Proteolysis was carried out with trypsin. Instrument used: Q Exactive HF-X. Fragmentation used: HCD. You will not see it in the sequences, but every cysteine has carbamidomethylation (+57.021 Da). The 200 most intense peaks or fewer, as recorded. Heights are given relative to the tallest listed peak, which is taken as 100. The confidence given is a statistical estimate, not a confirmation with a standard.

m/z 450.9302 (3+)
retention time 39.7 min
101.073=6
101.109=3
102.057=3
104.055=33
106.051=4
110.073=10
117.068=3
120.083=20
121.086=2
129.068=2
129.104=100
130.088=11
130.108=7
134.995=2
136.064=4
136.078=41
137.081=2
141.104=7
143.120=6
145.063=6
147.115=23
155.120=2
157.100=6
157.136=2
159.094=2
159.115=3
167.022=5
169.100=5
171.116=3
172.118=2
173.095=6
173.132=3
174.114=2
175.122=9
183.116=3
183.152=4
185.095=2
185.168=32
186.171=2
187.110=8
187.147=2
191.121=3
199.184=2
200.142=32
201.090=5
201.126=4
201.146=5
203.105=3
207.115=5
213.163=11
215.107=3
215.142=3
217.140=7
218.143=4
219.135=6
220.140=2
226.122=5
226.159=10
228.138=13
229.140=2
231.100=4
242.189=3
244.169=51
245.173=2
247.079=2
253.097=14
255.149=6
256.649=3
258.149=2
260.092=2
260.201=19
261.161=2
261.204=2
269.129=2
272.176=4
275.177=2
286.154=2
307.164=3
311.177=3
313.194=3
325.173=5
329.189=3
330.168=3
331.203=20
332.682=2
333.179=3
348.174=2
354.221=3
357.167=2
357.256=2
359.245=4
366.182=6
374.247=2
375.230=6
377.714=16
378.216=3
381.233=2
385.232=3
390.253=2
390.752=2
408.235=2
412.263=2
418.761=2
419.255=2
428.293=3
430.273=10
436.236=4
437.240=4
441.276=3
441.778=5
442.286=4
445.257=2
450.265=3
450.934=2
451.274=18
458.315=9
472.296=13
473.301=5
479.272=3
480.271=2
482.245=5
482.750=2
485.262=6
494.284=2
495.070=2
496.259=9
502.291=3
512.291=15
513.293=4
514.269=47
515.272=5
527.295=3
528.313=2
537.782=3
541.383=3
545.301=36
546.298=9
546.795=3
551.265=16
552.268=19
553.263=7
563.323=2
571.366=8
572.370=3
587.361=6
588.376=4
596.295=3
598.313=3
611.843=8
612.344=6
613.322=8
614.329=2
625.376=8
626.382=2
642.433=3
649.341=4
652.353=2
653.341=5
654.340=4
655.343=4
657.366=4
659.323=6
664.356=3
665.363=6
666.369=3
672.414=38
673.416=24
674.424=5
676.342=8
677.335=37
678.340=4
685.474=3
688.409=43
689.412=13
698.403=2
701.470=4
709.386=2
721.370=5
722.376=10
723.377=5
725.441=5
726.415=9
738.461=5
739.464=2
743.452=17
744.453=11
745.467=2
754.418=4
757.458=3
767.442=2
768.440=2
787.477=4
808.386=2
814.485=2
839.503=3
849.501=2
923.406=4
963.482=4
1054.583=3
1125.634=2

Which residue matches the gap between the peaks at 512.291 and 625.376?
The spacing of 113.085 matches leucine or isoleucine (L/I), whose residue mass is 113.084.

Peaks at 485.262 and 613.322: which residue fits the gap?
The peaks are 128.060 apart, matching glutamine (Q) with residue mass 128.059.

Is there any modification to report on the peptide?
Nope.

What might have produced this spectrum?
KPAGMQLIHDLK, probability 99%

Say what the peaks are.
| m/z | ion |
|---|---|
| 129.10 | y1-H2O |
| 104.06 | immonium M |
| 147.12 | y1 |
| 260.20 | y2 |
| 512.29 | y4 |
| 130.09 | y1-NH3 |
| 110.07 | immonium H |
| 226.16 | b2 |
| 726.42 | b7 |
| 611.84 | y11 2+ |
| 613.32 | b6 |
| 625.38 | y5 |
| 130.11 | y1-H2O iso1 |
| 485.26 | b5 |
| 101.07 | immonium Q |
| 375.23 | y3 |
| 612.34 | y11 2+ iso1 |
| 169.10 | b4-NH3 2+ |
| 738.46 | y6 |
| 513.29 | y4 iso1 |
| 242.19 | y2-H2O |
| 1054.58 | y9 |
| 537.78 | b10-NH3 2+ |
| 596.30 | b6-NH3 |
| 101.11 | a1 |
| 256.65 | y4 2+ |
| 313.19 | y5 2+ |
| 354.22 | b4 |
| 307.16 | b6 2+ |
| 709.39 | b7-NH3 |
| 494.28 | y4-H2O |
| 445.26 | p-NH3 3+ |
| 450.93 | p 3+ |
| 739.46 | y6 iso1 |
| 849.50 | y7-NH3 |
| 1125.63 | y10 |
| 614.33 | b6 iso1 |
| 261.20 | y2 iso1 |
| 626.38 | y5 iso1 |
Apparently also in the isolation window: ERLDYMDVSPK, charge 3, m/z 451.56; its peaks: y2 244.17, b2 286.15, y3 331.20, y4 430.27, b4 514.27, y5 545.30, y6 676.34, b5 677.34, b7 923.41